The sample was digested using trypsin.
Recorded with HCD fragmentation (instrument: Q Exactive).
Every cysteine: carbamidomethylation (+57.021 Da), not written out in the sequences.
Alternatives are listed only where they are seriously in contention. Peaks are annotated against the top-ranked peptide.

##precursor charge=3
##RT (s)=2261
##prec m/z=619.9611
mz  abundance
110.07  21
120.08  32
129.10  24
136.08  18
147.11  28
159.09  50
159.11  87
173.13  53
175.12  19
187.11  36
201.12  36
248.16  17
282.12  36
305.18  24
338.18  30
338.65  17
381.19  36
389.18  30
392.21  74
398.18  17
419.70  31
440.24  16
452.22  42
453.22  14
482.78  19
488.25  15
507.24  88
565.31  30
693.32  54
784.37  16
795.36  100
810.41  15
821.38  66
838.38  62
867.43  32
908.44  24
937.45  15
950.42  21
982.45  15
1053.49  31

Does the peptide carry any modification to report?
Yes. To report: deamidation on N14.

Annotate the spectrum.
y1+ +K = 147.11; y2+ +T = 248.16; y3+ +G = 305.18; y4+ +S = 392.21; y5+ +N(deam) = 507.24; y6+ +W = 693.32; y8+ +GA = 821.38; y9+ +E = 950.42; b3+ +GSH = 282.12; b4+ +V = 381.19; b5+ +A = 452.22; b6+ +I = 565.31; b8+ +DD = 795.36; b8++ = 398.18; b9+ +I = 908.44; y1-H2O+ = 129.10; y6-NH3++ = 338.65; b8-H2O++ = 389.18; Imm-H = 110.07; Imm-W = 159.09

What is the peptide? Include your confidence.
GSHVAIDDIEGAWN(deam)SGTK
ID confidence: high, 99%

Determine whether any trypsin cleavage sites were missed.
None.

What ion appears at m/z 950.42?
m/z: 950.42 | Ion: y9+ | Description: the last 9 residues (EGAWNSGTK), charge 1+

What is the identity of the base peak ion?
The ion observed at m/z 795.36 is b8+. It represents the first 8 residues (GSHVAIDD), charge 1+.

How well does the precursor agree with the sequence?
Referenced to the computed m/z of 619.9586, the error is +4.0 ppm.